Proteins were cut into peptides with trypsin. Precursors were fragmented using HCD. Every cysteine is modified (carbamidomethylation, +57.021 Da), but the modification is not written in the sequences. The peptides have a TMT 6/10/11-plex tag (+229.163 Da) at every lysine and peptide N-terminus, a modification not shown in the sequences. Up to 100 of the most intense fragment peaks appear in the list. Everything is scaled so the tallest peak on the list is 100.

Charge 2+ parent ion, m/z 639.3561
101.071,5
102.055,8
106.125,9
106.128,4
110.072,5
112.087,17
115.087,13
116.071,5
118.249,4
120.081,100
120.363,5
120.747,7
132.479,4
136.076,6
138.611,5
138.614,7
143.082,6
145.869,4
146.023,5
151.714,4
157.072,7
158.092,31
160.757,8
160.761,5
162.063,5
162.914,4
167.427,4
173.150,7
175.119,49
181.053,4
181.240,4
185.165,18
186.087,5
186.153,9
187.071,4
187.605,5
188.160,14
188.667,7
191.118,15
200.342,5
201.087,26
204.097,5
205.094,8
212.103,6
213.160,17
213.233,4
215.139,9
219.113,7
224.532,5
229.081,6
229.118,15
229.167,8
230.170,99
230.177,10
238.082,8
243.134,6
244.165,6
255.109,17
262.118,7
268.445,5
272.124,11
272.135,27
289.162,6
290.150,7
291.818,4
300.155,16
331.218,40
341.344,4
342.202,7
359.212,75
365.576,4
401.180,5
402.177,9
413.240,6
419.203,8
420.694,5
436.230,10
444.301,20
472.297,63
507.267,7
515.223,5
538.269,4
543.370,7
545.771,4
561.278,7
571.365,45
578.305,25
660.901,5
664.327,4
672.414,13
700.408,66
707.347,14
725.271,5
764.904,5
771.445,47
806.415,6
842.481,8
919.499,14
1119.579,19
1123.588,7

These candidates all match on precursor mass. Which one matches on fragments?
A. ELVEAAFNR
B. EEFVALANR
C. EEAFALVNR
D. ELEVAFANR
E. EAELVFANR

Option A: ELVEAAFNR. The number of matched b and y ions is 14 for A, 4 for B, 4 for C, 10 for D and 6 for E.

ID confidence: 99%
Identified fragments: 102.055: imm. E, 112.087: imm. R-NH3, 115.087: AA-CO internal, 120.081: imm. F, 143.082: AA internal, 158.092: y(1)-NH3, 175.119: y(1), 185.165: LV-CO internal, 191.118: AF-CO internal, 201.087: EA internal, 213.160: LV internal, 219.113: AF internal, 229.118: VE internal, 230.170: cleaved tag, 262.118: FN internal, 272.124: EAA internal, 272.135: y(2)-NH3, 289.162: y(2), 290.150: AAF internal, 300.155: VEA internal, 331.218: a(1), 342.202: LVE internal, 359.212: b(1), 413.240: LVEA internal, 419.203: y(3)-NH3, 436.230: y(3), 444.301: a(2), 472.297: b(2), 507.267: y(4), 543.370: a(3), 561.278: y(5)-NH3, 571.365: b(3), 578.305: y(5), 672.414: a(4), 700.408: b(4), 707.347: y(6), 771.445: b(5), 806.415: y(7), 842.481: b(6), 919.499: y(8)